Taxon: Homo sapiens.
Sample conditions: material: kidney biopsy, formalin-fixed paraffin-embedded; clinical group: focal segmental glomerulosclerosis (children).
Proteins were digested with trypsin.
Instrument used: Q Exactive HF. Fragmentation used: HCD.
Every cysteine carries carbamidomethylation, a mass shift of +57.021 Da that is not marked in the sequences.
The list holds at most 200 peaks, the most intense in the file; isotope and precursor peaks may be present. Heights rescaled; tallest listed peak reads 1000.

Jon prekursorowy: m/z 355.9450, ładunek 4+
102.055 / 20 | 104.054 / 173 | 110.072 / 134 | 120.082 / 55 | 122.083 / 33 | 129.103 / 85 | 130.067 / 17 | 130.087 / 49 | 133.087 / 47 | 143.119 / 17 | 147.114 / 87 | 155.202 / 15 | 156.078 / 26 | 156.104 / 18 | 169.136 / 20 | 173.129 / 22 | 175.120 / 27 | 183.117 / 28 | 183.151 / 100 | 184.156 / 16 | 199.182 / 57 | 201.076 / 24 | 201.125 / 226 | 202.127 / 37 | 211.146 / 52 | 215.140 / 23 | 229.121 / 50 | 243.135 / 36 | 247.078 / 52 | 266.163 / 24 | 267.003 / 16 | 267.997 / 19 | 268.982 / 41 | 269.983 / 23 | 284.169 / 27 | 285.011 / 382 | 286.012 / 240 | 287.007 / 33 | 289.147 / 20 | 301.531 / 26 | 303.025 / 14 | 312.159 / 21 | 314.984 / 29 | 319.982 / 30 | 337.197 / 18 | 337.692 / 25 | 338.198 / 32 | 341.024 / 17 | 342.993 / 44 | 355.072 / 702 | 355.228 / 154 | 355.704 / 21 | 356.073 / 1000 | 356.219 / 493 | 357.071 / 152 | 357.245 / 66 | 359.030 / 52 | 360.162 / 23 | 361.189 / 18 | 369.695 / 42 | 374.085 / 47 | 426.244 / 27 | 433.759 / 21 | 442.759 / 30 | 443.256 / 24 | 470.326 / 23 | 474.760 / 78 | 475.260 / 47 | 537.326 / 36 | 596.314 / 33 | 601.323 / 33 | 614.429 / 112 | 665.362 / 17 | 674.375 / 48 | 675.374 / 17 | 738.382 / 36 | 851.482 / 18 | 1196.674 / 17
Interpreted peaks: y1 +K = 147.11, y2 +H = 284.17, y5 +M[Oxidation]GL = 601.32, y6 +H = 738.38, y6++ = 369.70, y7++ +L = 426.24, y8++ +P = 474.76, b2 +MD = 247.08, b3 +L = 360.16, y1-H2O = 129.10, y1-NH3 = 130.09, y2-H2O = 266.16, y6-CH4SO++ = 337.69, b6-H2O = 665.36, immonium M = 104.05, immonium H = 110.07, y8++ M+1 = 475.26
Candidate: MDLLPLHM[Oxidation]GLHK (99%)
Intensity explained: 16%
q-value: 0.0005
Species: Homo sapiens
Observed mass: 1419.751 Da
Stretches of unproven order: M1-D2, M8-L10